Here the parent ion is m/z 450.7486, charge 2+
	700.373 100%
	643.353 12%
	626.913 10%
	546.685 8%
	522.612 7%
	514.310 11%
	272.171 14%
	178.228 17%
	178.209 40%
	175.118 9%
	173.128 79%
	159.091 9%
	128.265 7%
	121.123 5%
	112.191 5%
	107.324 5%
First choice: SLGEK[+114.0429]PR (confidence 0.99)
Chemical formula: C37H65N13O13 | Theoretical neutral mass: 899.4825 Da | Precursor error: +0.2 ppm | Explained intensity: 66% | Bonds covered: 5 of 6
Assignments:
	700.373 100% (y5)
	643.353 12% (y4)
	626.913 10% (none)
	546.685 8% (none)
	522.612 7% (none)
	514.310 11% (y3)
	272.171 14% (y2)
	178.228 17% (none)
	178.209 40% (none)
	175.118 9% (y1)
	173.128 79% (a2)
	159.091 9% (none)
	128.265 7% (none)
	121.123 5% (none)
	112.191 5% (none)
	107.324 5% (none)

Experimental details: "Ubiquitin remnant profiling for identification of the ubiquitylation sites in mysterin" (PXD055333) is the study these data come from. organism=Homo sapiens. Sample details: strain: HEK293T; material: cells; genotype: mysterin RING finger mutant (H4014N) overexpression; extract: K-ε-GG ubiquitin remnant peptide enrichment. Proteins were proteolysed with trypsin. Data were collected with HCD fragmentation on Orbitrap Fusion Lumos.